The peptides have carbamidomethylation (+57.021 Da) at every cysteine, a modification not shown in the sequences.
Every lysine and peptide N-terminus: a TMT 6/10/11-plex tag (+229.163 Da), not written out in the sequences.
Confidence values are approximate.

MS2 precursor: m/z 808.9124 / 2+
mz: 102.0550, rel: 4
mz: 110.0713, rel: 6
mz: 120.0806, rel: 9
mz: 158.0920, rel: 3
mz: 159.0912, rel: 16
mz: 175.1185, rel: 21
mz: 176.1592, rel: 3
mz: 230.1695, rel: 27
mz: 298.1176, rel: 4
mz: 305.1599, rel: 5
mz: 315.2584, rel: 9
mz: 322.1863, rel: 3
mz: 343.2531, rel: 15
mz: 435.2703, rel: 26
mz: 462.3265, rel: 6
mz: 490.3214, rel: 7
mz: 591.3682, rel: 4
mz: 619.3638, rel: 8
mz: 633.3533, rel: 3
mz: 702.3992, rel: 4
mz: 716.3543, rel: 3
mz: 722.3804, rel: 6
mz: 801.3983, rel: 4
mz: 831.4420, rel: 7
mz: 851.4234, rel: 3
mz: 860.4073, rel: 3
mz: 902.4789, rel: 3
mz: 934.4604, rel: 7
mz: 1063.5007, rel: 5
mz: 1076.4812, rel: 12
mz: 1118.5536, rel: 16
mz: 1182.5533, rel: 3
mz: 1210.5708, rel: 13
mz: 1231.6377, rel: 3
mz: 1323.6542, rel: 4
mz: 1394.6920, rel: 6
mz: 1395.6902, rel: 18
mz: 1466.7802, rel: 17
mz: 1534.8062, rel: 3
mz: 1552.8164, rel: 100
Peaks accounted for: 175.12 y1; 322.19 y2; 435.27 y3; 722.38 y6; 851.42 y7; 343.25 b1; 490.32 b2; 619.36 b3; 1182.55 b8; 158.09 y1-NH3; 305.16 y2-NH3; 934.46 y8-CH4SO; 1063.50 y9-CH4SO; 1210.57 y10-CH4SO; 702.40 b4-CH4SO; 831.44 b5-CH4SO; 902.48 b6-CH4SO; 1118.55 b8-CH4SO; 1231.64 b9-CH4SO; 315.26 a1; 462.33 a2; 591.37 a3; 102.06 E immonium; 120.08 F immonium; 230.17 intact tag
Rank 1: LFEM[Oxidation]EATDLFR [secure]
Modifications: oxidation on M4
Molecular formula: C70[13C]4H114N15[15N]O22S
Calculated monoisotopic mass: 1615.8119 Da
Intensity explained: 52%
Bond coverage: 8 of 10
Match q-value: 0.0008
Source protein: Uncharacterized protein (NEMVEDRAFT_v1g158412, A7RGP8)
Position in protein: 270-280
Order taken from the database: A6-D8

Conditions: Origin (species): Nematostella vectensis. Recorded for this sample: material: decellularized mesoglea (extracellular matrix). enzyme=trypsin. Tandem mass spectra were obtained on Q Exactive.